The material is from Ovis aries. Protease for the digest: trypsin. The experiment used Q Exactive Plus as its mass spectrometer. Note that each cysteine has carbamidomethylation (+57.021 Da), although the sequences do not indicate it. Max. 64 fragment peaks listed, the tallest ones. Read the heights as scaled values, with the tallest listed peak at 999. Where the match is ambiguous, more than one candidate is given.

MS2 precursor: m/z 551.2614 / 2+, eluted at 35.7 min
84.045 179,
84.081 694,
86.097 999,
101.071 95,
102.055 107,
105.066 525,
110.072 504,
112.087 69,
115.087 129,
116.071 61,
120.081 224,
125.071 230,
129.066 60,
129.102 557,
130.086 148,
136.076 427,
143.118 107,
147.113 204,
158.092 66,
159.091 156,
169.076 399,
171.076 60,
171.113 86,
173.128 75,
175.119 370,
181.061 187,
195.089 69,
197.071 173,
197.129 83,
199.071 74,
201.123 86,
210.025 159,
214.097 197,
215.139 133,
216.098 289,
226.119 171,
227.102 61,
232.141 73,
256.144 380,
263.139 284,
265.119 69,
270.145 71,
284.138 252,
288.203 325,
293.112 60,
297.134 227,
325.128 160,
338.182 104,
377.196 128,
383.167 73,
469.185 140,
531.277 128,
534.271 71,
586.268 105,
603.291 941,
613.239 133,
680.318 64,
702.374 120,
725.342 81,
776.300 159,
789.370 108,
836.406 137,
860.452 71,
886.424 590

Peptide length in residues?
The peptide has 9 residues.

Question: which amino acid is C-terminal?
R, that is, arginine.

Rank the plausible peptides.
SQPWPEAMR
Estimated confidence: 99%

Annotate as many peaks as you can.
175.119 [y1+], 377.196 [y3+], 603.291 [y5+], 789.370 [y6+], 886.424 [y7+], 216.098 [b2+], 158.092 [y1-NH3+], 586.268 [y5-NH3+], 199.071 [b2-NH3+], 84.045 [E-H2O immonium], 101.071 [Q immonium], 102.055 [E immonium], 112.087 [R-NH3 immonium], 159.091 [W immonium]

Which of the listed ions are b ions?
b2.

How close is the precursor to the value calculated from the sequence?
theoretical_mz=551.2609; error=+0.8 ppm.